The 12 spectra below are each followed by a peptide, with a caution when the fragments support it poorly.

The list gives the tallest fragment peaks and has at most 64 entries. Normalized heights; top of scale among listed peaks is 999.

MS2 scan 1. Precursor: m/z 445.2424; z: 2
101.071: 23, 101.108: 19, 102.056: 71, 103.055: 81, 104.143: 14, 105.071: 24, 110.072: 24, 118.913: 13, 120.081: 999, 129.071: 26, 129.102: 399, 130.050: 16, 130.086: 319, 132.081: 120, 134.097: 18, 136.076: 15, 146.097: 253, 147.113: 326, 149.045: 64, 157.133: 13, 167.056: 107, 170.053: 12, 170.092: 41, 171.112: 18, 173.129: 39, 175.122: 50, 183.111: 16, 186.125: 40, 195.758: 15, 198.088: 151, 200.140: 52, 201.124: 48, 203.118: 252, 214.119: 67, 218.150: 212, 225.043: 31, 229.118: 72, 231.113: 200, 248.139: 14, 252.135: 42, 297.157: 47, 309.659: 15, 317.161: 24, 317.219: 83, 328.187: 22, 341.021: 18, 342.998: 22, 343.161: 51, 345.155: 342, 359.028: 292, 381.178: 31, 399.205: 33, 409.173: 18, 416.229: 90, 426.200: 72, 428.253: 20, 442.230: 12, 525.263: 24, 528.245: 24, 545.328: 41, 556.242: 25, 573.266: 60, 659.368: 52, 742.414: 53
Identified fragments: 101.108: K immonium, 102.056: E immonium, 120.081: F immonium, 129.102: y1-H2O, 130.086: y1-NH3, 146.097: a1, 147.113: y1, 171.112: int VA, 186.125: int NV-CO, 200.140: y2-H2O, 201.124: y2-NH3, 203.118: a2, 214.119: int NV, 218.150: y2, 229.118: int VE, 231.113: b2, 317.161: a3, 317.219: y3, 328.187: int VEV, 343.161: int NVE, 345.155: b3, 428.253: y4-H2O, 442.230: int NVEV, 545.328: y5, 556.242: b5-NH3, 573.266: b5, 659.368: y6
Match: [Delta:H(2)C(2)]-FGNVEVAK - medium

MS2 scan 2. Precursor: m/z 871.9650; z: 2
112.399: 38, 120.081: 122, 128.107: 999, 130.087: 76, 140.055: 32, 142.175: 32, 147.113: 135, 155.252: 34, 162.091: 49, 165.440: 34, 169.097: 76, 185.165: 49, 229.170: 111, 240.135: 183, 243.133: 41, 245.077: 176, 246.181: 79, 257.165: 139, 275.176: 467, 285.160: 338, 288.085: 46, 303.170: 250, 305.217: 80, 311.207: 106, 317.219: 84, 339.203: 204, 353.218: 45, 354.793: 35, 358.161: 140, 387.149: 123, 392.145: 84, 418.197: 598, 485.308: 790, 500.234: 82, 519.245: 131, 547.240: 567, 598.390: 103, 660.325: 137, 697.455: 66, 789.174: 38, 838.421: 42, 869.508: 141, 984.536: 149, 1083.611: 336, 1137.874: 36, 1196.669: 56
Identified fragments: 120.081: F immonium, 128.107: a1, 130.087: y1-NH3, 147.113: y1, 169.097: int PA, 240.135: int PAA, 243.133: int EI, 245.077: int DE, 246.181: y2, 275.176: a2, 285.160: b2-H2O, 288.085: int DGD, 303.170: b2, 317.219: y3, 339.203: int PAAV, 353.218: int LPAA, 358.161: int DEI, 387.149: int VDGD, 392.145: int FDE, 418.197: b3, 485.308: y5, 519.245: a4, 547.240: b4, 598.390: y6, 660.325: b5, 697.455: y7, 869.508: y9, 984.536: y10, 1083.611: y11
Match: [Acetyl]-LFDEIVDGDVLPAAVK - fairly high
Mods: acetylation on the N-terminus
Formula: C80H127N17O26
Monoisotopic mass: 1741.9138 Da
Source protein: 3-hydroxyacyl-CoA dehydrogenase (H16_A1526, Q0KBG3)
Organism: Cupriavidus necator

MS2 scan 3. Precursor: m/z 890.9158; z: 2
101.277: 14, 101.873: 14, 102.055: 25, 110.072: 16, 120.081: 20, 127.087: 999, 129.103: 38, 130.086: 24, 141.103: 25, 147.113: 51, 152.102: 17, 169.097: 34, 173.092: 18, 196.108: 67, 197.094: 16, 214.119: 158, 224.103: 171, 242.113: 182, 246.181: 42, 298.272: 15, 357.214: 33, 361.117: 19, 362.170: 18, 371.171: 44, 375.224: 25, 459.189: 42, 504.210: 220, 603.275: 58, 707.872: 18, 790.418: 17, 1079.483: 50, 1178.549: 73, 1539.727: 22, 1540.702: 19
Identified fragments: 102.055: E immonium, 120.081: F immonium, 127.087: a1, 129.103: y1-H2O, 130.086: y1-NH3, 147.113: y1, 214.119: a2, 224.103: b2-H2O, 242.113: b2, 246.181: y2, 357.214: y3-H2O, 361.117: int C[Carbamidomethyl]EA, 362.170: int FDV, 371.171: b3-H2O, 375.224: y3, 504.210: b4, 603.275: b5, 790.418: y7, 1079.483: y9, 1178.549: y10, 1539.727: y13
Match: [Carbamidomethyl]-PSFDVVC[Carbamidomethyl]EANMVEVK - medium

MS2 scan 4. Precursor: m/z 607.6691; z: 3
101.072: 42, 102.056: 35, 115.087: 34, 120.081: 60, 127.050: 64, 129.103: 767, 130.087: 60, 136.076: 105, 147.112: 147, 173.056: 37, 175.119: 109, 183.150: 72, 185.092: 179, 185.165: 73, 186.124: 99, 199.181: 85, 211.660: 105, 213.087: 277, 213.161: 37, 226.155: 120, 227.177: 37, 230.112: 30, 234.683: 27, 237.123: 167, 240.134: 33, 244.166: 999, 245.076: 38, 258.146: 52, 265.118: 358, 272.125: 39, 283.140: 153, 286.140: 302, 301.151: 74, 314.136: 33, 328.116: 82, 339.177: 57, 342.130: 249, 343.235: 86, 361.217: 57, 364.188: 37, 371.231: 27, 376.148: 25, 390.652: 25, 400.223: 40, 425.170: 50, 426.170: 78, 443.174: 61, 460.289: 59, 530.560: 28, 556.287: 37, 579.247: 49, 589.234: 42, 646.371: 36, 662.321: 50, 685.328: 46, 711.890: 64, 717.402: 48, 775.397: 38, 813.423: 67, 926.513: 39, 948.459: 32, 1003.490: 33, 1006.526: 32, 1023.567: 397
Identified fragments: 102.056: E immonium, 120.081: F immonium, 136.076: Y immonium, 173.056: b2, 175.119: y1, 258.146: a3, 286.140: b3, 556.287: y4, 685.328: y5, 711.890: y12^2, 813.423: y6, 926.513: y7, 1006.526: y8-NH3, 1023.567: y8
Match: GDIIVN[Deamidated]GKPIKEYFAR - fairly high
Mods: deamidation on N6
Formula: C84H133N21O24
Monoisotopic mass: 1819.9832 Da
Source protein: Small ribosomal subunit protein uS9 (rpsI, Q0KED8)
Organism: Cupriavidus necator

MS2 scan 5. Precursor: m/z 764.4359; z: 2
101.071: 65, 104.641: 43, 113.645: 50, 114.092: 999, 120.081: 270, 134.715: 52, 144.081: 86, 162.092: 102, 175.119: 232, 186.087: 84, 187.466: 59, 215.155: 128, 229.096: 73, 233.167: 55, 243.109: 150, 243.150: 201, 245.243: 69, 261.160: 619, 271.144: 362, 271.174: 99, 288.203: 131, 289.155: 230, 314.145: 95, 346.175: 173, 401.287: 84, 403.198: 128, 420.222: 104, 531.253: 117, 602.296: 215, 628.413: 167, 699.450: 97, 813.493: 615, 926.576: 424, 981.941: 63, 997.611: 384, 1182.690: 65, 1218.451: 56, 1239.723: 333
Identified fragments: 101.071: Q immonium, 114.092: a1, 120.081: F immonium, 175.119: y1, 186.087: int GQ, 243.109: int GGQ, 261.160: a2, 271.144: b2-H2O, 271.174: y2-NH3, 288.203: y2, 289.155: b2, 314.145: int GGQA, 346.175: b3, 401.287: y3, 403.198: b4, 531.253: b5, 602.296: b6, 628.413: y6, 699.450: y7, 813.493: y8, 926.576: y9, 997.611: y10, 1182.690: y12, 1239.723: y13
Match: [Acetyl]-VFGGQAINAGGIIIR - fairly high
Mods: acetylation on the N-terminus
Formula: C69H114N20O19
Monoisotopic mass: 1526.8569 Da
Source protein: Large ribosomal subunit protein bL27 (rpmA, Q0K6P5)
Organism: Cupriavidus necator

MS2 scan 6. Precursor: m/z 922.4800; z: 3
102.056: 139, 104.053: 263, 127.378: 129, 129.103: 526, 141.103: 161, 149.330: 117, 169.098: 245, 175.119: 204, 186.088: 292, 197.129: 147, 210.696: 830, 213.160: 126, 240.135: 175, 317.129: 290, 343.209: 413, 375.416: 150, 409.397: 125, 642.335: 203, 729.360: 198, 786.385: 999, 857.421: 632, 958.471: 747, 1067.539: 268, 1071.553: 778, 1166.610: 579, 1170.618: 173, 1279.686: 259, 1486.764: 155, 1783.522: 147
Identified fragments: none
Match: no confident match

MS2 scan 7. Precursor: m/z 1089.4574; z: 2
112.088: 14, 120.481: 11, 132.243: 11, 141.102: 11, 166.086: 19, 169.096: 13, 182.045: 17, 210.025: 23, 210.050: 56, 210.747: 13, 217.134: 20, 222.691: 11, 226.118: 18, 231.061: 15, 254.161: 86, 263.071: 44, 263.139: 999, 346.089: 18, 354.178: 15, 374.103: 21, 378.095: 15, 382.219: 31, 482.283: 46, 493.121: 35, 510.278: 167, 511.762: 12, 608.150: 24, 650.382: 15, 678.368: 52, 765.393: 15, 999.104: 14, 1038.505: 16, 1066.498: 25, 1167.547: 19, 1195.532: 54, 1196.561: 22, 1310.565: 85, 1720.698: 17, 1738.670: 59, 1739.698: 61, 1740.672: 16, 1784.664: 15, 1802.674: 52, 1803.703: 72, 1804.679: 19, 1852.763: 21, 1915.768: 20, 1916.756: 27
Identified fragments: 112.088: R-NH3 immonium, 141.102: int PA-CO, 166.086: y1, 169.096: int PA, 226.118: int PQ, 231.061: int DD, 254.161: b2, 263.071: int DM[Oxidation], 263.139: y2, 346.089: int DDD, 354.178: int PQQ, 378.095: int DM[Oxidation]D, 382.219: b3, 482.283: a4, 493.121: int DM[Oxidation]DD, 510.278: b4, 678.368: b6, 765.393: b7, 1038.505: a10, 1066.498: b10, 1167.547: a11, 1195.532: b11, 1310.565: b12, 1784.664: b16-H2O, 1802.674: b16, 1915.768: b17, 1916.756: b17+i
Match: RPQQPASN[Ammonia-loss]GFEDM[Oxidation]DDDIPF - medium

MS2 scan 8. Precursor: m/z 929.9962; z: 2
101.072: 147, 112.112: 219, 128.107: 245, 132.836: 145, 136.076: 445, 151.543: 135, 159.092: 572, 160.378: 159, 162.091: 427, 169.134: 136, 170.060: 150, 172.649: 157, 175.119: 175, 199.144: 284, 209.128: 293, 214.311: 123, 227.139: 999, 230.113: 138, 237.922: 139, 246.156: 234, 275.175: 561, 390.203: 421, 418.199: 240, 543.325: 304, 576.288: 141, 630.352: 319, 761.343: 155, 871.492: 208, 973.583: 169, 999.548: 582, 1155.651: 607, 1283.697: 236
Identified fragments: 101.072: Q immonium, 128.107: a1, 136.076: Y immonium, 159.092: W immonium, 175.119: y1, 199.144: a2, 209.128: b2-H2O, 227.139: b2, 246.156: y2, 390.203: b3, 543.325: y5, 576.288: b4, 630.352: y6, 871.492: y8, 999.548: y10, 1155.651: y12, 1283.697: y13
Match: [Acetyl]-LAYWQGVGAQLSPTVAR - fairly high
Mods: acetylation on the N-terminus
Formula: C85H131N23O24
Monoisotopic mass: 1857.9737 Da
Source protein: Small ribosomal subunit protein bS16 (rpsP, Q0KD81)
Organism: Cupriavidus necator

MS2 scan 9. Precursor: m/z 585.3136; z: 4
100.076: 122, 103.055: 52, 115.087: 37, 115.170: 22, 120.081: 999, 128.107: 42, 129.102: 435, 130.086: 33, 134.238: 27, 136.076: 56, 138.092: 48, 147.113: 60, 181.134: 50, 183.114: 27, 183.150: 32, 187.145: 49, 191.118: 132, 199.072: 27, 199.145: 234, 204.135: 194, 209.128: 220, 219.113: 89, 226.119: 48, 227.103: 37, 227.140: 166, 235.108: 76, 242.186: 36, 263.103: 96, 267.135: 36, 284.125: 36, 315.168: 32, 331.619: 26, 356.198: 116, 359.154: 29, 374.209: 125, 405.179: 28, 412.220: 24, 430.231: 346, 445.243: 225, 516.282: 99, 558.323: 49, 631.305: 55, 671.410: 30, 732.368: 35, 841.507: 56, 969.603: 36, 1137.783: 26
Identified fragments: 120.081: F immonium, 129.102: y1-H2O, 130.086: y1-NH3, 147.113: y1, 191.118: int FA-CO, 199.145: a2, 204.135: y2, 209.128: b2-H2O, 219.113: int FA, 227.103: int PE, 227.140: b2, 235.108: int FD-CO, 242.186: int LK, 263.103: int FD, 284.125: int PEG, 315.168: y3-H2O, 356.198: b3-H2O, 359.154: int AADT, 374.209: b3, 405.179: int FAAD, 412.220: y4-H2O, 430.231: y4, 445.243: b4, 516.282: b5, 558.323: y5, 631.305: b6, 671.410: y6, 732.368: b7, 841.507: y8, 969.603: y9
Match: [Delta:H(2)C(2)]-VTFAADTLFDFDKAVLKPEGK - fairly high
Mods: an acetaldehyde adduct on the N-terminus
Monoisotopic mass: 2337.2256 Da
Source protein: OmpA family protein (H16_A0788, Q0KDI6)
Organism: Cupriavidus necator

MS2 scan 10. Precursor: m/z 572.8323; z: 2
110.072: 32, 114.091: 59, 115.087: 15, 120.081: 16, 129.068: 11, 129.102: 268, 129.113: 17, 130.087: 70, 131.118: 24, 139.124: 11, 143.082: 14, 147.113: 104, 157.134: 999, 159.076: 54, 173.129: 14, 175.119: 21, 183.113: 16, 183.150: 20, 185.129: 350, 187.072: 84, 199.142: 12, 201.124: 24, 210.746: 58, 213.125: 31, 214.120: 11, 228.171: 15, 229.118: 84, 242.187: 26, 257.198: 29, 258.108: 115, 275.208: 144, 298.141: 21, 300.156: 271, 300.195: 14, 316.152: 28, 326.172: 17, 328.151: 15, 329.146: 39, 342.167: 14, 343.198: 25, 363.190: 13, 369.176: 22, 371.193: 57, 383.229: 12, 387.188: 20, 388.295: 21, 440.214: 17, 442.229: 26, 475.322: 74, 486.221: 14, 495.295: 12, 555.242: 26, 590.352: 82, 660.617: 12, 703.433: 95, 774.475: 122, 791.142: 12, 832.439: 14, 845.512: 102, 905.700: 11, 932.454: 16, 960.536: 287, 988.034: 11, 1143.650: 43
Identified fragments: 115.087: int AA-CO, 129.102: y1-H2O, 130.087: y1-NH3, 143.082: int AA, 147.113: y1, 157.134: a2, 159.076: int N[Deamidated]A-CO, 173.129: int SI-CO, 183.113: int SI-H2O, 185.129: b2, 187.072: int N[Deamidated]A, 201.124: int SI, 229.118: int LN[Deamidated], 242.187: int IK, 257.198: y2-H2O, 258.108: int N[Deamidated]AA, 275.208: y2, 298.141: int LDS-H2O, 300.156: b3, 316.152: int LDS, 343.198: a4, 371.193: b4, 387.188: int ALDS, 388.295: y3, 442.229: b5, 475.322: y4, 590.352: y5, 703.433: y6, 774.475: y7, 845.512: y8, 960.536: y9
Match: ALN[Deamidated]AALDSIKK - high
Mods: deamidation on N3
Formula: C50H89N13O17
Monoisotopic mass: 1143.6499 Da
Source protein: DNA-binding protein HU family (hupB3, Q0K1U9)
Organism: Cupriavidus necator

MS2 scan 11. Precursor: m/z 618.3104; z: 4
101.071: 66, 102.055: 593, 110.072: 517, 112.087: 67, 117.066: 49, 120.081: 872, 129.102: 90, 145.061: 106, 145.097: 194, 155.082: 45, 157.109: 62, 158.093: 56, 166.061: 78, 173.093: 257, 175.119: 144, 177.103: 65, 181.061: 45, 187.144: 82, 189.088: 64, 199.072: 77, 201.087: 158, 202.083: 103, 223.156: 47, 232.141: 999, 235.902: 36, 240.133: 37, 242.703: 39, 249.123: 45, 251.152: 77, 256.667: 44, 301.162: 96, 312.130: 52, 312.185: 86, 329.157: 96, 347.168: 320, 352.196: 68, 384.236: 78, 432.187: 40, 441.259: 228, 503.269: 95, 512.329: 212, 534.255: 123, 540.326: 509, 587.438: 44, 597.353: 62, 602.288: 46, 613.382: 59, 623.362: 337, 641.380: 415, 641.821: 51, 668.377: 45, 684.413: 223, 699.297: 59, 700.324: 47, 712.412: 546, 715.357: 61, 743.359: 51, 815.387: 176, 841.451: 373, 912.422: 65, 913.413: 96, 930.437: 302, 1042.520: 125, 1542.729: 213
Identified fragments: 101.071: Q immonium, 102.055: E immonium, 110.072: H immonium, 112.087: R-NH3 immonium, 117.066: int SG-CO, 120.081: F immonium, 145.061: int SG, 145.097: int TA-CO, 155.082: int TA-H2O, 157.109: y1-H2O, 158.093: y1-NH3, 173.093: int TA, 175.119: y1, 201.087: int AE, 202.083: int SGG, 223.156: int IH-CO, 232.141: y2, 249.123: int FT, 251.152: int IH, 312.185: b6-H2O^2, 329.157: y3-H2O, 347.168: y3, 352.196: int TIH, 384.236: b3, 441.259: b4, 503.269: y4, 512.329: a5, 534.255: y9^2, 540.326: b5, 613.382: a6, 623.362: b6-H2O, 641.380: b6, 684.413: a7, 712.412: b7, 743.359: y13^2, 815.387: y15^2, 841.451: b8, 912.422: y8-H2O, 913.413: y8-NH3, 930.437: y8, 1042.520: b11, 1542.729: y14
Match: RVQGVTAESGGFTIHPNTDRN[Deamidated]GR - high
Mods: deamidation on N21
Formula: C102H164N36O36
Monoisotopic mass: 2469.2109 Da
Source protein: DUF541 domain-containing protein (H16_A2977, Q0K7G8)
Organism: Cupriavidus necator

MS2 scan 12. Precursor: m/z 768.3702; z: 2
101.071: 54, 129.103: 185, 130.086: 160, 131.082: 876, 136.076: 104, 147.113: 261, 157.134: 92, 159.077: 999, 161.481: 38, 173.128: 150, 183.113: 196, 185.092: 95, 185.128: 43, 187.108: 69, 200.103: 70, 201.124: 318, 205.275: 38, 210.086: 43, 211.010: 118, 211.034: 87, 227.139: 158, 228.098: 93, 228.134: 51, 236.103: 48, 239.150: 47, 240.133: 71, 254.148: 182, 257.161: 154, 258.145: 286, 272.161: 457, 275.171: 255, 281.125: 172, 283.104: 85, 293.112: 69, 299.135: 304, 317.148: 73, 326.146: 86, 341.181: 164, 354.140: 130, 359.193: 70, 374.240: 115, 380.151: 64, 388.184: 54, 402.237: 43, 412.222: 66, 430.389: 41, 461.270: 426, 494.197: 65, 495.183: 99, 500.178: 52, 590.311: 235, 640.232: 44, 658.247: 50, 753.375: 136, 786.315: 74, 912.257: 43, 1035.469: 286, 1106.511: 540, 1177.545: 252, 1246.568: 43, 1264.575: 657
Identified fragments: 101.071: Q immonium, 129.103: y1-H2O, 130.086: y1-NH3, 131.082: a2, 136.076: Y immonium, 147.113: y1, 157.134: int AI-CO, 159.077: b2, 173.128: int IS-CO, 183.113: int IS-H2O, 185.128: int AI, 187.108: int SV, 201.124: int IS, 228.134: int VQ, 254.148: b3-H2O, 257.161: y2-H2O, 258.145: y2-NH3, 272.161: b3, 275.171: y2, 283.104: int ANN[Ammonia-loss], 293.112: int YE, 341.181: b4-H2O, 354.140: int AANN[Ammonia-loss], 359.193: b4, 374.240: y3, 412.222: b5-H2O, 461.270: y4, 590.311: y5, 753.375: y6, 1035.469: y9, 1106.511: y10, 1177.545: y11, 1246.568: y12-H2O, 1264.575: y12
Match: SAISAANN[Ammonia-loss]AYESVQK - low; else SAISAAN[Ammonia-loss]NAYESVQK - very low

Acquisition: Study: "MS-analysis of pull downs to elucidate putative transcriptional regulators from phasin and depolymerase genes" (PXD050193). Sampled organism(s): Cupriavidus necator H16. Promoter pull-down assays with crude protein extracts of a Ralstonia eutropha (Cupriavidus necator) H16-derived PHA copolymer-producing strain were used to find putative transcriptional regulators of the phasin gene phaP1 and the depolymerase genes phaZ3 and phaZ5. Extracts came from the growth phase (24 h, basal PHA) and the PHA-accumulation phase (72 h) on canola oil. Digestion was done with trypsin. These spectra were measured on Q Exactive HF. Note that fragments of known charge are reported as if singly charged.